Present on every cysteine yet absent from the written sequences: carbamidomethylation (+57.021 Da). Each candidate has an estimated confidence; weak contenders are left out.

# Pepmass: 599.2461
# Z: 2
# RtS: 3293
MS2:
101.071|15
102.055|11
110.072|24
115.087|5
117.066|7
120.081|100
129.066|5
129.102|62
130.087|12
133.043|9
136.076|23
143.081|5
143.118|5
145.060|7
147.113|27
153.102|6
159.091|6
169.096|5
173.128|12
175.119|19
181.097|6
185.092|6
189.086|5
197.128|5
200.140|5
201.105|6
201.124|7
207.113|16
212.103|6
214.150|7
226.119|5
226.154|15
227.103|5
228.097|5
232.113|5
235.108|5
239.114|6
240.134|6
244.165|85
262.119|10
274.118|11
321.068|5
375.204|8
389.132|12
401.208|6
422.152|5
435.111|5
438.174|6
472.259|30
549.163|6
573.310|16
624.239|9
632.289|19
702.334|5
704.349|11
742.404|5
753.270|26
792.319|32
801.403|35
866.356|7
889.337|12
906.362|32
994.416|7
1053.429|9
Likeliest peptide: GSFNCCPMPK (0.99)
Modifications: only the fixed ones
Chemical formula: C49H76N14O15S3
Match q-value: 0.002
Precursor neutral mass: 1196.478 Da
Explained peaks: 120.08 = Imm-F | 244.17 = y2 | 129.10 = y1-H2O | 906.36 = y7 | 792.32 = y6 | 472.26 = y4 | 147.11 = y1 | 632.29 = y5 | 207.11 = int SF-CO | 226.15 = y2-H2O | 889.34 = y7-NH3 | 130.09 = y1-NH3 | 389.13 = int CPM | 274.12 = b3-H2O | 262.12 = int FN | 1053.43 = y8 | 133.04 = Imm-C(cam) | 375.20 = y3 | 145.06 = b2 | 117.07 = a2 | 549.16 = int CCPM | 435.11 = int NCC | 422.15 = int FNC | 321.07 = int CC | 235.11 = int SF

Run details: The sample material stems from Dreissena rostriformis bugensis. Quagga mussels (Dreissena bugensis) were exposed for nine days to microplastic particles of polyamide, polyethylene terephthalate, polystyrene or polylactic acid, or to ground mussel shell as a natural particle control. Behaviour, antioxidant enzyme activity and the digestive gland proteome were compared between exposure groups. The sample: material: digestive gland. Proteins were digested with trypsin. Which instrument? Q Exactive HF-X.